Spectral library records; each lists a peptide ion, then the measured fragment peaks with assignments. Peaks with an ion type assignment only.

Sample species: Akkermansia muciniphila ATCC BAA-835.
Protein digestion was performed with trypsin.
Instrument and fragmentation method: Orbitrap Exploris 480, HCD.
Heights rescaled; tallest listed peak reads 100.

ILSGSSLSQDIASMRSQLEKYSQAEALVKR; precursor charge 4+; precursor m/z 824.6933
104.05	7	imm. M
136.08	10	imm. Y
175.12	11	y1+
199.18	73	a2+
201.12	8	LS internal
227.18	34	b2+
786.50	7	y7+
820.44	15	p-NH3++++
820.69	16	p-NH3++++ isotope
851.12	8	y22+++
880.13	25	y23+++
917.83	10	y24+++
946.83	16	y25+++
970.50	7	b10-H2O+
975.84	9	y26+++
994.85	18	y27+++
1001.58	9	y9+
1023.87	100	y28+++
1061.56	19	y29+++
1098.10	9	y19++
1154.63	8	y20++
1164.63	9	y10+
1212.14	7	y21++
Assignment confidence: 0.99

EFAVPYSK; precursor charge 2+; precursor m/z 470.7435
102.05	5	a1+
120.08	16	imm. F
129.10	11	y1-H2O+
130.09	4	y1-NH3+
136.08	4	imm. Y
143.12	8	AV-CO internal
147.11	6	y1+
169.13	7	VP-CO internal
171.11	14	AV internal
197.13	5	VP internal
216.13	5	y2-H2O+
219.11	2	FA internal
233.13	9	PY-CO internal
234.15	25	y2+
247.63	3	y4++
249.12	23	a2+
259.11	5	b2-H2O+
261.12	8	PY internal
277.12	4	b2+
330.14	13	b3-H2O+
348.16	13	b3+
397.21	9	y3+
476.25	6	y4-H2O+
494.26	100	y4+
575.31	4	y5-H2O+
593.33	11	y5+
664.37	18	y6+
Assignment confidence: 0.99

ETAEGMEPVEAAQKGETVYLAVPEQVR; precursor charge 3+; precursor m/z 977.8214
102.05	7	a1+
136.08	6	imm. Y
175.12	8	y1+
201.09	13	AE internal
213.09	14	b2-H2O+
231.10	7	b2+
258.11	13	EQ internal
261.09	6	ME internal
284.12	18	b3-H2O+
302.13	8	b3+
318.11	5	EGM internal
326.17	9	EPV internal
397.21	7	PVEA internal
413.17	7	b4-H2O+
431.18	9	b4+
470.19	25	b5-H2O+
596.30	7	PVEAAQ internal
601.23	11	b6-H2O+
611.31	7	y5-NH3+
619.24	10	b6+
628.34	100	y5+
727.41	37	y6+
730.27	10	b7-H2O+
748.28	10	b7+
798.45	55	y7+
911.53	29	y8+
1074.60	42	y9+
1084.08	7	y20-NH3++
1148.60	10	y21-NH3++
1157.12	8	y21++
1173.65	8	y10+
1460.77	16	y13+
1461.78	16	y13+ isotope
Assignment confidence: 0.99

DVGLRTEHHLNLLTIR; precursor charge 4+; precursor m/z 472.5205
110.07	27	imm. H
175.12	10	y1+
187.11	78	a2+
215.10	8	b2+
288.20	5	y2+
389.25	34	y3+
490.31	15	y8++
502.34	14	y4+
523.26	3	b9++
558.32	100	y14+++
579.81	5	b10++
591.35	3	y15+++
636.83	23	b11++
693.37	8	b12++
729.46	28	y6+
842.55	18	y7+
908.46	3	b8+
Assignment confidence: 0.99